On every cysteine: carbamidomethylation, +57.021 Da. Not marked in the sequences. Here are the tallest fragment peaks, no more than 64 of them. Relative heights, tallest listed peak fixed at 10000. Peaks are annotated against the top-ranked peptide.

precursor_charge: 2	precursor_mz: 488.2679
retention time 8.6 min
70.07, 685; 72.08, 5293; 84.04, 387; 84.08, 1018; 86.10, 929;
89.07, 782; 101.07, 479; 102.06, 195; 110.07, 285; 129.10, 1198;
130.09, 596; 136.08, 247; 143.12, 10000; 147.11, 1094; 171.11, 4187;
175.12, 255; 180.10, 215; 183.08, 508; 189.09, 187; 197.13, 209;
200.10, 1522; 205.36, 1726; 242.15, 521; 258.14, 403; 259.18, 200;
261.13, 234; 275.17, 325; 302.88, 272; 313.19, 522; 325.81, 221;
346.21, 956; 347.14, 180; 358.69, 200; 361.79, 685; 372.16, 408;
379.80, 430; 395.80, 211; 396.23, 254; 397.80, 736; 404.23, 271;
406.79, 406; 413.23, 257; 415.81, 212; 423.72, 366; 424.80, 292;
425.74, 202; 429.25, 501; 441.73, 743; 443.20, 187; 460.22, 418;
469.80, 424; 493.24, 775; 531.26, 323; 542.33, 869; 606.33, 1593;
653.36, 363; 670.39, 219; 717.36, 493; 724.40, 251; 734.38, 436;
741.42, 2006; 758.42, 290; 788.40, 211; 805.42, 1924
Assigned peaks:
imm V	72.08
imm Q-NH3	84.04
imm K-NH3	84.08
imm L/I	86.10
imm Q	101.07
y1-H2O	129.10
y1-NH3	130.09
a2	143.12
y1	147.11
b2	171.11
internal-AQ	200.10
b3	242.15
y2-NH3	258.14
internal-LM(+15.99)	261.13
y2	275.17
internal-AQL	313.19
y3	346.21
internal-M(+15.99)AQ	347.14
y4-CH4SO	429.25
internal-AQLM(+15.99)	460.22
y4	493.24
y5-CH4SO	542.33
y5	606.33
y6-CH4SO	670.39
y6-NH3	717.36
y6	734.38
y7-CH4SO	741.42
y7-NH3	788.40
y7	805.42
Best candidate: AVAQLM(+15.99)AQK [confident]
Chemical formula: C41H74N12O13S

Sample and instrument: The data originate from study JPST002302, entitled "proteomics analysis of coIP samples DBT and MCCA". Sample source (organism): Mus musculus. The sample: genotype: wild type; treatment: IgG control pull-down. Enzymatic digestion was performed using trypsin. Fragmentation by HCD; spectra measured on Q Exactive.